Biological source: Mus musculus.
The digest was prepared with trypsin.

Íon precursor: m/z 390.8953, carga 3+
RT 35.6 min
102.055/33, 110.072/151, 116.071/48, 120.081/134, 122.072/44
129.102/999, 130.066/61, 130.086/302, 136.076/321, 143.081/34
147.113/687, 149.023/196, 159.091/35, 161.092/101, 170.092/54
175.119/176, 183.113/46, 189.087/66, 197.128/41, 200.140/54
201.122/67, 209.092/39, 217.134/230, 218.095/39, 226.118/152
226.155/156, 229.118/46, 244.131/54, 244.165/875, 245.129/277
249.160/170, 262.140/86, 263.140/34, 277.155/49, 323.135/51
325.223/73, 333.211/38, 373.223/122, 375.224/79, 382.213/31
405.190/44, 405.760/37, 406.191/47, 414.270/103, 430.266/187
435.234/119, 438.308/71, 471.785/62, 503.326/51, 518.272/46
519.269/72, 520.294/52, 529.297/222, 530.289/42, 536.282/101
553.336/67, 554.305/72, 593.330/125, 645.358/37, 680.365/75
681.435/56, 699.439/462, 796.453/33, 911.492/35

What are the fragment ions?
147.113 → y1 +K
262.140 → y2 +D
375.224 → y3 +I
699.439 → y6 +PVK
414.270 → y7++ +K
471.785 → y8++ +D
529.297 → y9++ +D
229.118 → b2 +ID
796.453 → b7
129.102 → y1-H2O
130.086 → y1-NH3
244.131 → y2-H2O
681.435 → y6-H2O
405.760 → y7-NH3++
520.294 → y9-H2O++
201.122 → a2
325.223 → int(KPV)
438.308 → int(PVKI)
553.336 → int(PVKID)

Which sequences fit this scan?
- IDDKPVKIDK - confident, 99%
Another precursor seems to contribute: TSYPSVK, charge 2, m/z 391.21; its peaks: b2 189.087, y3 333.211, y4 430.266, y5 593.330, y6 680.365